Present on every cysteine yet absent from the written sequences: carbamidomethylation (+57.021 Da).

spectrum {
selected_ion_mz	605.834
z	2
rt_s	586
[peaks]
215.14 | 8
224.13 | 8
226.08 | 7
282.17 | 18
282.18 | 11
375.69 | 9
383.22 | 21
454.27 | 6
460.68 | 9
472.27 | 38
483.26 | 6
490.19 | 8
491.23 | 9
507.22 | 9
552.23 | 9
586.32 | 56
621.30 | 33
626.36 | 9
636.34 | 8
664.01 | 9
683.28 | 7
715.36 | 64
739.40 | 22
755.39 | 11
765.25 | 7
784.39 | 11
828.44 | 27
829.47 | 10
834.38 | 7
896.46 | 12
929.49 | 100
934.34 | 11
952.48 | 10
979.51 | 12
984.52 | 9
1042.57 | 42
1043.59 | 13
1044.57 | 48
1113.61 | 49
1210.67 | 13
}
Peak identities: 586.32 [y5], 715.36 [y6 +E], 828.44 [y7 +L], 929.49 [y8 +T], 1042.57 [y9 +I], 1113.61 [y10 +A], 282.18 [b3 +PAI], 383.22 [b4 +T], 739.40 [b7 +LEN], 1210.67 [parent], 215.14 [internal-IT]
Best hit: PAITLENPDIK
Est. probability: 99%
Mods: none | Chemical formula: C54H91N13O18 | Monoisotopic mass: 1209.6605 Da | Share of listed intensity explained: 53% | Bonds covered: 7 of 10 | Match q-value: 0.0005 | Precursor neutral mass: 1209.653 Da | Cleavage: one end was not made by the enzyme | Order not fixed by the main ion series: P8-K11

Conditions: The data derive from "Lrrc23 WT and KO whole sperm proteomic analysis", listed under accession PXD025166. The sample comes from Mus musculus. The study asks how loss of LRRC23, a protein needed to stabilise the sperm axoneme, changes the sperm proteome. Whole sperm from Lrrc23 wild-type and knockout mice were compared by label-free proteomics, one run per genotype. Sample details: material: sperm; genotype: wild type; extract: urea lysate, trypsin digest. Protease used: trypsin. Data were collected on timsTOF Pro.